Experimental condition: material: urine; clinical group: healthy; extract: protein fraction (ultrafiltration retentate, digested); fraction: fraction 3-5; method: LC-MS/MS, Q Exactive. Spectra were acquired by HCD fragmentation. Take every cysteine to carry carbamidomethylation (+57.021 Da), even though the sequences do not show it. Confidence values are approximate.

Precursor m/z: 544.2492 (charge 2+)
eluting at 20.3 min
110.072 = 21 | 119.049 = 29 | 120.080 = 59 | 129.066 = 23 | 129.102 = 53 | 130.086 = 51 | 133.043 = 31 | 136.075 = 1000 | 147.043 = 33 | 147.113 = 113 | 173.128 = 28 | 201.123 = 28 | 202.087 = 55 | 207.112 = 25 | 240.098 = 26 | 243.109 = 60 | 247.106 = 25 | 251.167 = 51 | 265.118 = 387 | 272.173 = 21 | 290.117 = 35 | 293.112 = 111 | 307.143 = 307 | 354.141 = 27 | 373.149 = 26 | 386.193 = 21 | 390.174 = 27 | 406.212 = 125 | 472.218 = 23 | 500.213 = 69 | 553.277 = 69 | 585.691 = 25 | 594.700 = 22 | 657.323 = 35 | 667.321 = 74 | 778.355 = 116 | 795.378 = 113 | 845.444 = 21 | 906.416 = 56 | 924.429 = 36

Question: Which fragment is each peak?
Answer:
136.075 immonium Y
265.118 a2
307.143 y2
406.212 y3
778.355 y6-NH3
795.378 y6
147.113 y1
293.112 b2
667.321 y5
553.277 y4
243.109 internal QN
120.080 immonium F
906.416 y7-H2O
129.102 y1-H2O
130.086 y1-NH3
924.429 y7
290.117 y2-NH3
133.043 immonium C(cam)
390.174 internal QNF

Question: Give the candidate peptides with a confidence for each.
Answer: YEQNFVCK
Posterior probability: 0.99